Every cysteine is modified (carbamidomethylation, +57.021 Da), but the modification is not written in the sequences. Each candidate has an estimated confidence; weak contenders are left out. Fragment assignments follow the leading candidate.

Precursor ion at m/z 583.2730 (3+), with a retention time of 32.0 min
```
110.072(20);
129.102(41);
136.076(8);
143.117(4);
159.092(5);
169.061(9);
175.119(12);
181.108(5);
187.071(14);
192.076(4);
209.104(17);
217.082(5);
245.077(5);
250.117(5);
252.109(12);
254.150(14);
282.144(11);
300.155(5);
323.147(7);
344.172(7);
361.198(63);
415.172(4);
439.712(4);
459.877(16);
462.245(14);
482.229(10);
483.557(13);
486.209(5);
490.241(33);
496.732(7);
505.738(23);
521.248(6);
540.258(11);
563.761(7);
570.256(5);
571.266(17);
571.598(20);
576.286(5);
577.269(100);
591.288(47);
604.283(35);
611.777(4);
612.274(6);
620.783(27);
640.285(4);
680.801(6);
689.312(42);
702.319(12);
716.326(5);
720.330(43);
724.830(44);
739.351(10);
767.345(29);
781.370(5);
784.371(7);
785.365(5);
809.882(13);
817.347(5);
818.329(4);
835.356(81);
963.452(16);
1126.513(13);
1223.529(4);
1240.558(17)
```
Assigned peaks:
110.072,imm(H)
136.076,imm(Y)
159.092,imm(W)
169.061,b2-H2O
175.119,y1
181.108,int. AH-CO
187.071,b2
209.104,int. AH
217.082,int. N[Deamidated]E-CO
245.077,int. N[Deamidated]E
252.109,int. HN
282.144,b3-H2O
300.155,b3
323.147,int. AHN
344.172,y2-NH3
361.198,y2
415.172,int. HNY
482.229,y7(2+)
483.557,y11(3+)
486.209,int. AHNY
490.241,y3
505.738,b9-H2O(2+)
521.248,y12(3+)
540.258,y13(3+)
563.761,y8(2+)
570.256,b10-H2O(2+)
577.269,parent-H2O(3+)
591.288,y4
604.283,b6-H2O
611.777,y9-H2O(2+)
612.274,y9-NH3(2+)
620.783,y9(2+)
680.801,y10-NH3(2+)
689.312,y10(2+)
702.319,y5-H2O
720.330,y5
724.830,y11(2+)
767.345,b7-H2O
781.370,y12(2+)
785.365,b7
809.882,y13(2+)
817.347,y6-H2O
818.329,y6-NH3
835.356,y6
963.452,y7
1126.513,y8
1223.529,y9-NH3
1240.558,y9
Shortlist:
- EGIAHNYKN[Deamidated]ETEWR (0.99)
Modified residues: deamidation on N9 | Molecular formula: C76H110N22O26 | Calculated monoisotopic mass: 1746.7962 Da | Species: Homo sapiens | Stretches of unproven order: none

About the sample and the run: The sample was obtained from Homo sapiens. Digestion of the proteins employed trypsin. Which fragmentation method? HCD.